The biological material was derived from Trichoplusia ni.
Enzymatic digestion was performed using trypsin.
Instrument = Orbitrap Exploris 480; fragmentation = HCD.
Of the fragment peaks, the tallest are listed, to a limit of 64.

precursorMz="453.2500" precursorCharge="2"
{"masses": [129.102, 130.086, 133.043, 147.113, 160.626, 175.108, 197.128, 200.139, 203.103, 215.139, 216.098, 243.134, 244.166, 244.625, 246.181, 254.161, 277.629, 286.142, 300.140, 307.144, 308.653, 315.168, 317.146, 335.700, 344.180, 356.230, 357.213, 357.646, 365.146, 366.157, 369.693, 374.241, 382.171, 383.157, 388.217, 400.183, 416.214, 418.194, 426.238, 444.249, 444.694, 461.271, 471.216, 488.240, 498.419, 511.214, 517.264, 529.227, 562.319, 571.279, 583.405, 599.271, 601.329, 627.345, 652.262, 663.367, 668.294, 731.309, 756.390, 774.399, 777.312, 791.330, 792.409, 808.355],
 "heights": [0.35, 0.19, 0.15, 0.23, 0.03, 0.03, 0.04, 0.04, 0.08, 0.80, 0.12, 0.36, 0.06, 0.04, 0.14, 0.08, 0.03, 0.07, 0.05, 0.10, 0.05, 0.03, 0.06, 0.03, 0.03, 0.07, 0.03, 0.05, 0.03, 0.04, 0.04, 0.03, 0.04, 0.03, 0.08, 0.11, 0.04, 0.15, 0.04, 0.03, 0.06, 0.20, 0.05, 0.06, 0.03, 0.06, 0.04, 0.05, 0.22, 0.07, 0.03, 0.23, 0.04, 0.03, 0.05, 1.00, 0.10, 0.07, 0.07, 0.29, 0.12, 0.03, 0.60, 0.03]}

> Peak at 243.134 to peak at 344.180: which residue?
The peaks are 101.046 apart, matching threonine (T) with residue mass 101.048.

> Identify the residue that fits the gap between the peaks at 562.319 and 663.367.
Gap of 101.048 observed, consistent with residue mass 101.048 for threonine (T).

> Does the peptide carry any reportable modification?
Nope.

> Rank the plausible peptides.
- IETTSQVK, 0.99

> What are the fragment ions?
129.102 y1-H2O
130.086 y1-NH3
147.113 y1
175.108 int TT-CO
203.103 int TT
215.139 a2
216.098 int SQ
243.134 b2
246.181 y2
315.168 int SQV
317.146 int TSQ
344.180 b3
356.230 y3-H2O
357.213 y3-NH3
374.241 y3
416.214 int TSQV
418.194 int TTSQ
444.249 precursor-H2O++
461.271 y4
562.319 y5
663.367 y6
774.399 y7-H2O
792.409 y7